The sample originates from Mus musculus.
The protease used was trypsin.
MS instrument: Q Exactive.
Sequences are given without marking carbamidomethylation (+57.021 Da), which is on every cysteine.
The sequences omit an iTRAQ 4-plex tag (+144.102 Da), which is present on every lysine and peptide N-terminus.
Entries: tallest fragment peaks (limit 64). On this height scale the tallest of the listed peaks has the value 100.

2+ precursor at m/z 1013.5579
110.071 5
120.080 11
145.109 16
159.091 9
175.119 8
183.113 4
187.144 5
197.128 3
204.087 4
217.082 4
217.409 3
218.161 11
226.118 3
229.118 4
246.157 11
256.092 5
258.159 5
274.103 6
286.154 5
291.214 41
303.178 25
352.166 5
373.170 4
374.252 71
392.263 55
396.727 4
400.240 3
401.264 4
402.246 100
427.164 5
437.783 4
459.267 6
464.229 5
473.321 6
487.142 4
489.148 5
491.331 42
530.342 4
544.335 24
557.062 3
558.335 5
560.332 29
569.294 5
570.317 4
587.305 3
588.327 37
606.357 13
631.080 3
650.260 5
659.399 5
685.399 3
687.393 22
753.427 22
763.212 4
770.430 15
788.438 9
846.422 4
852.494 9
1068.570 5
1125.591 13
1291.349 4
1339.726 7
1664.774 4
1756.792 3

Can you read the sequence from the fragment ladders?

The precursor ion at m/z 1013.5579 carries charge 2+, so its neutral mass is 2025.101 Da.

The y ladder begins at 19.018 (water plus a proton) and is read from the C-terminus:
y1 291.214: +272.196 = K(+144.10)
y2 392.263: +101.049 = T
y3 491.331: +99.068 = V
y4 606.357: +115.026 = D
y5 753.427: +147.070 = F
y6 852.494: +99.067 = V
y8 1068.570: +216.076 = a gap that may be D + T, or E + S (this step gives no order)
y9 1125.591: +57.021 = G
y11 1339.726: +214.135 = a gap that may be L/I + T (this step gives no order)
Beyond the last y ion, up to the whole peptide (MH+): 686.38 = an unresolved gap

Series: b; read from: N-terminus; start: a proton (1.007):
b1 246.157: +245.150 = T with the terminal +144.10
b2 303.178: +57.021 = G
b3 402.246: +99.068 = V
b4 588.327: +186.081 = W
b5 687.393: +99.066 = V
b6 788.438: +101.045 = T

Given the precursor mass, the b ion at 788.438 and the y ion at 1125.591 break bonds that are 113.09 apart: L/I

That gives TGVWVTLG[gap 216.076]VFDVTK; these steps do not settle the rest. Read L as L or I.

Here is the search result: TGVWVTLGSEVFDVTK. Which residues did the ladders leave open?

216.076 Da is SE, whose residues add up to 216.075.
The whole peptide comes to 2025.103 Da, against 2025.101 measured.

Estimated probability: 0.99
Annotated peaks: 120.080 immonium F, 145.109 whole tag, 159.091 immonium W, 217.082 internal SE, 218.161 a1, 229.118 internal EV, 246.157 b1, 256.092 internal GSE-H2O, 258.159 internal VW-CO, 274.103 internal GSE, 286.154 internal VW, 291.214 y1, 303.178 b2, 373.170 internal GSEV, 374.252 a3, 392.263 y2, 402.246 b3, 473.321 y3-H2O, 491.331 y3, 560.332 a4, 570.317 b4-H2O, 588.327 b4, 606.357 y4, 659.399 a5, 687.393 b5, 753.427 y5, 770.430 b6-H2O, 788.438 b6, 852.494 y6, 1068.570 y8, 1125.591 y9, 1339.726 y11